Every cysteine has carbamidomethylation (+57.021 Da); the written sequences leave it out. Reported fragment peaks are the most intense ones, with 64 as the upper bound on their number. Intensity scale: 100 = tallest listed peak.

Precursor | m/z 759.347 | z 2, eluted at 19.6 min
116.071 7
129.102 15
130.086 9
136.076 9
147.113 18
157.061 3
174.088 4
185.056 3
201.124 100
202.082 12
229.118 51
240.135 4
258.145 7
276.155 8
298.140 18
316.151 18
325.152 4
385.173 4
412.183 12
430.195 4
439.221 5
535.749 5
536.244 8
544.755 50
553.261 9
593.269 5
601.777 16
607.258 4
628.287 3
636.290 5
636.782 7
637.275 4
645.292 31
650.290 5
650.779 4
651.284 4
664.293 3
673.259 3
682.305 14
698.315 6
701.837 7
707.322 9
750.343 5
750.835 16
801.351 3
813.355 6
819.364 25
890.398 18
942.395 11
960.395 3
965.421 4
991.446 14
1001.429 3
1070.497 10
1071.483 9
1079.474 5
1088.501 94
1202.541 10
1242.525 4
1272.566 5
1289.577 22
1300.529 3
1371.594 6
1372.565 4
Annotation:
m/z 147.113: y1 +K
m/z 276.155: y2 +E
m/z 439.221: y3 +Y
m/z 553.261: y4 +N
m/z 682.305: y5 +E
m/z 819.364: y6 +H
m/z 890.398: y7 +A
m/z 991.446: y8 +T
m/z 1088.501: y9 +P
m/z 544.755: y9++
m/z 1202.541: y10 +N
m/z 601.777: y10++
m/z 1289.577: y11 +S
m/z 645.292: y11++
m/z 701.837: y12++ +I
m/z 229.118: b2 +DI
m/z 316.151: b3 +S
m/z 430.195: b4 +N
m/z 628.287: b6 +PT
m/z 1079.474: b10
m/z 1371.594: b12 +YE
m/z 129.102: y1-H2O
m/z 130.086: y1-NH3
m/z 258.145: y2-H2O
m/z 664.293: y5-H2O
m/z 801.351: y6-H2O
m/z 1070.497: y9-H2O
m/z 1071.483: y9-NH3
m/z 535.749: y9-H2O++
m/z 593.269: y10-NH3++
m/z 636.290: y11-H2O++
m/z 636.782: y11-NH3++
m/z 298.140: b3-H2O
m/z 412.183: b4-H2O
m/z 201.124: a2
m/z 750.343: p-H2O++
m/z 750.835: p-NH3++
m/z 174.088: int(SN-CO)
m/z 202.082: int(SN)
m/z 536.244: int(PTAHE)
m/z 650.290: int(PTAHEN)
m/z 136.076: imm(Y)
Candidate: DISNPTAHENYEK 99%
Modifications: none | Molecular formula: C64H96N18O25 | Matched intensity: 87% | Cleavages seen: 12 of 12 | From protein: Alpha-S1-casein (CSN1S1, P47710) | Protein positions: 166-178 | Observed mass: 1516.679 Da

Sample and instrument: The analysed material came from Homo sapiens. Sample details: material: breast milk. Fragmentation was done with HCD.